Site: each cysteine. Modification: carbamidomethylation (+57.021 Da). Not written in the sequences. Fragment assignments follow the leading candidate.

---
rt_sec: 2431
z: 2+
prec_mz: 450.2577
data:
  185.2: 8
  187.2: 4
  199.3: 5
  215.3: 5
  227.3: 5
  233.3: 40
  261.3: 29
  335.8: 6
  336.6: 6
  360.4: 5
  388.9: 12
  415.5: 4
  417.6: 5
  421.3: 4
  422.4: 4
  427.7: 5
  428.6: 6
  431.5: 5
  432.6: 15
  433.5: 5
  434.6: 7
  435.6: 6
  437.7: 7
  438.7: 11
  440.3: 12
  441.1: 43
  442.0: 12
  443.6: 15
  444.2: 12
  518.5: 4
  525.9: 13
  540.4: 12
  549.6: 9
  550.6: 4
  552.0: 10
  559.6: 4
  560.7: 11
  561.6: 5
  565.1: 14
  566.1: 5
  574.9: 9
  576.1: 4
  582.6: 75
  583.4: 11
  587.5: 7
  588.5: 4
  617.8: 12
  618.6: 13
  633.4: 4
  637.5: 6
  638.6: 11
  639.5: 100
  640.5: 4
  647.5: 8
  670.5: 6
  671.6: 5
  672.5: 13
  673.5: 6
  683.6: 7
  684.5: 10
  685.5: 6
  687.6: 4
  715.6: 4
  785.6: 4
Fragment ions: 540.4 y4; 639.5 y5; 261.3 b2; 360.4 b3; 633.4 b5; 233.3 a2; 441.1 p-H2O++; 640.5 y5 13C
Top candidate: FIVCLNK(+6) (prob. 75%)

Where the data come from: The sample derives from Homo sapiens. The sample: strain: HCT116; material: cells; treatment: anti-FLAG immunoprecipitation (iChIP of p16INK4A locus). Proteolysis was carried out with trypsin. The spectra come from LTQ Orbitrap Velos, and fragmentation was by CID. MS2 resolution: low (0.5 m/z tolerance).